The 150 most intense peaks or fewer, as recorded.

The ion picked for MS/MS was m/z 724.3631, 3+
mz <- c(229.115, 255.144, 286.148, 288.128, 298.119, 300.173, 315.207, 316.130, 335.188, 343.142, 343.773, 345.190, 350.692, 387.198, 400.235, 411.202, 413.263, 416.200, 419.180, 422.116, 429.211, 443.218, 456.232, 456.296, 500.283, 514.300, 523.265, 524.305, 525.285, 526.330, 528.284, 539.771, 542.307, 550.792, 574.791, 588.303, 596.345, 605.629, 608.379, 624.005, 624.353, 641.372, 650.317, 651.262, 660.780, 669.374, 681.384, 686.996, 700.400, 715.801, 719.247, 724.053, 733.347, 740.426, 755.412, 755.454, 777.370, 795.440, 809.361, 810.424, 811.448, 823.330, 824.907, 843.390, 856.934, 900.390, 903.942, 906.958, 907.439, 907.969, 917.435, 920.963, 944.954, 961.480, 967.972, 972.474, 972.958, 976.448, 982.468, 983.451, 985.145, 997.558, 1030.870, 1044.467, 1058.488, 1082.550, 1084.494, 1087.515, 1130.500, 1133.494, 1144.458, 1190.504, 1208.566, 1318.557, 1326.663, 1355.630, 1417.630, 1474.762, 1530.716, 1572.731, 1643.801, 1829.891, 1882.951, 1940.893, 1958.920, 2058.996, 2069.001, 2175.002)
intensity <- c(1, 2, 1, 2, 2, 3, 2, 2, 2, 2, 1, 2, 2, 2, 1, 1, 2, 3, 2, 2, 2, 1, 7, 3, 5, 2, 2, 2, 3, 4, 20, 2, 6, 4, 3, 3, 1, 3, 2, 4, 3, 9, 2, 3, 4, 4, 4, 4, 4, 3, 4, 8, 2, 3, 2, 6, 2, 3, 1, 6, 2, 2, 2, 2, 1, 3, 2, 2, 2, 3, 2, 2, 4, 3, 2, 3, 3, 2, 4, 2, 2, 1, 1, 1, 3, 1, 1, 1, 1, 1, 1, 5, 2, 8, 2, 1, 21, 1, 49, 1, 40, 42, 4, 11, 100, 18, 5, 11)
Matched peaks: 298.119 int. EW-H2O, 300.173 int. WI, 316.130 int. EW, 387.198 y(3), 411.202 int. EWI-H2O, 429.211 int. EWI, 456.232 y(8)²⁺, 500.283 a(4), 525.285 y(4)-H2O, 528.284 b(4), 641.372 b(5), 681.384 y(6)-H2O, 1190.504 y(10), 1318.557 y(11), 1417.630 y(12), 1530.716 y(13), 1643.801 y(14), 1829.891 y(15), 1940.893 y(16)-H2O, 1958.920 y(16)
Suggested sequence: LVEWIIVQC(+119.00)GPDVGRPDR
Assignment confidence: 0.85
Modifications: cysteinylation on C9; Elemental formula: C94H151N27O28S2; Theoretical neutral mass: 2170.0663 Da; Precursor mass error: +0.5 ppm; Explained intensity: 58%; Bonds covered: 9 of 17; Protein's organism: Homo sapiens; Order not shown by the fragments: L1-V2, C9-G10, P11-R15, P16-R18

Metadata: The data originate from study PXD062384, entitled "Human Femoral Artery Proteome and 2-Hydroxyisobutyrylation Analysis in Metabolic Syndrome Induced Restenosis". Species sampled: Homo sapiens. The peptides result from digestion with trypsin. Analysis was carried out on timsTOF Pro. Processing: isotope clusters collapsed and converted to charge 1; other peaks left as measured.